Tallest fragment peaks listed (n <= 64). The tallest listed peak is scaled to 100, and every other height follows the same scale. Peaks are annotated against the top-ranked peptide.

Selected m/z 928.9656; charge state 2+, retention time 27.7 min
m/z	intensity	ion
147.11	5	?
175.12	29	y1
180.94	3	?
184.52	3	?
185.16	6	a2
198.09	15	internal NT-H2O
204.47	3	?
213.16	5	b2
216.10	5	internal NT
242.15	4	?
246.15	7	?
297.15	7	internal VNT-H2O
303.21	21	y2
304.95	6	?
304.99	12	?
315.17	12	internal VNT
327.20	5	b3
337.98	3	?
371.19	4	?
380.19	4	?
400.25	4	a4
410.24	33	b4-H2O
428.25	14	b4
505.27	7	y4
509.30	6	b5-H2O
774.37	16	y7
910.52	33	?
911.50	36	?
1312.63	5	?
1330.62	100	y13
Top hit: LVNTVPSATAEPGDSDKR (confidence 0.90)
PTMs: none; Calculated mass: 1855.9276 Da; Error: -5.9 ppm; Backbone bonds with an ion: 8 of 17; Organism: Mus musculus

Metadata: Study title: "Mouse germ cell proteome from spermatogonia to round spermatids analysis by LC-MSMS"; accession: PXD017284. The sample was obtained from Mus musculus. Experimental condition: material: male germ cells; fraction: fraction 1. Proteins were proteolysed with trypsin. For these measurements the instrument was Q Exactive HF and fragmentation was done by HCD.